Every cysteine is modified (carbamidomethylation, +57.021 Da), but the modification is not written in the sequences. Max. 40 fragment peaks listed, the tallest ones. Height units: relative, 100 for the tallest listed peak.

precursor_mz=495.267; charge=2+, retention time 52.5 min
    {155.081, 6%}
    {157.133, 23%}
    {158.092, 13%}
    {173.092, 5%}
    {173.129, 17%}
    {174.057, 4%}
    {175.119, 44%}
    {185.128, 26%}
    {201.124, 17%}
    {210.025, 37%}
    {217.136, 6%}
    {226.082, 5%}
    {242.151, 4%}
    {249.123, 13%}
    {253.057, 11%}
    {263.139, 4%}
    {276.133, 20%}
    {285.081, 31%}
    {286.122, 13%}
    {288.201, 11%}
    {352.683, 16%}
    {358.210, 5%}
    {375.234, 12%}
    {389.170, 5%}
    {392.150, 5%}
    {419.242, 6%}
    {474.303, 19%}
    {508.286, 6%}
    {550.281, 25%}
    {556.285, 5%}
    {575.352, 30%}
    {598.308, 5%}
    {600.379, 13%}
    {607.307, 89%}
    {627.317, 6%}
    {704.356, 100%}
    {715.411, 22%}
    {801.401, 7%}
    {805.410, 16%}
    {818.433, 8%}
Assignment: LATPGMMIR, 99%
Formula: C42H76N12O11S2
Calculated mass: 988.5198 Da
Intensity explained: 55%
Bonds covered: 7 of 8
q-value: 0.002
Observed mass: 988.519 Da
Order not shown by the fragments: L1-A2
Annotated peaks: 175.119: y1+, 288.201: y2+, 419.242: y3+, 550.281: y4+, 607.307: y5+, 704.356: y6+, 352.683: y6++, 805.410: y7+, 185.128: b2+, 158.092: y1-NH3+, 157.133: a2+, 155.081: int. PG, 173.092: int. AT, 286.122: int. PGM

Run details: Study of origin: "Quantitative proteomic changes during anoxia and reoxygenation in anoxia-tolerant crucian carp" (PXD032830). Tissue lysis, acetone precipitation, reduction and alkylation, trypsin digestion, ZipTip C18 cleanup; nano-LC on a 50 cm PepMap C18 column with a Q Exactive, data-dependent top-10 HCD, label-free quantification. Digestion was done with trypsin. Instrument of acquisition: Q Exactive.